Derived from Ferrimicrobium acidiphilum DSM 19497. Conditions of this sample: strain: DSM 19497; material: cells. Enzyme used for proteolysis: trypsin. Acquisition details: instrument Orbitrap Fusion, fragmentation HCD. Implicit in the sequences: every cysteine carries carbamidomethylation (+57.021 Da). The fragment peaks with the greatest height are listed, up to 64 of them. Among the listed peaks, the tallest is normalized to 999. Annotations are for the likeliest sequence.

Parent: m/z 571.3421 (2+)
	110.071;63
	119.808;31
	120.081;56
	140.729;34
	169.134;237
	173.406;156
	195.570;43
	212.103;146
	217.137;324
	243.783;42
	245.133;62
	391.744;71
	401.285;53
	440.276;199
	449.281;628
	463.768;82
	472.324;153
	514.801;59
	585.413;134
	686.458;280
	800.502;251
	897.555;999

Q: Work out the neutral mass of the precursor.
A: Subtract 1.00728 from the m/z and multiply the result by 2: 1140.670 Da.

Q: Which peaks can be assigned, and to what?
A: 212.103 is int. PN; 217.137 is a(2); 245.133 is b(2); 401.285 is y(3); 440.276 is y(8)-H2O++; 449.281 is y(8)++; 472.324 is y(4); 514.801 is y(9)++; 585.413 is y(5); 686.458 is y(6); 800.502 is y(7); 897.555 is y(8)

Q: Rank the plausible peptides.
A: IMPNTLAILR 99%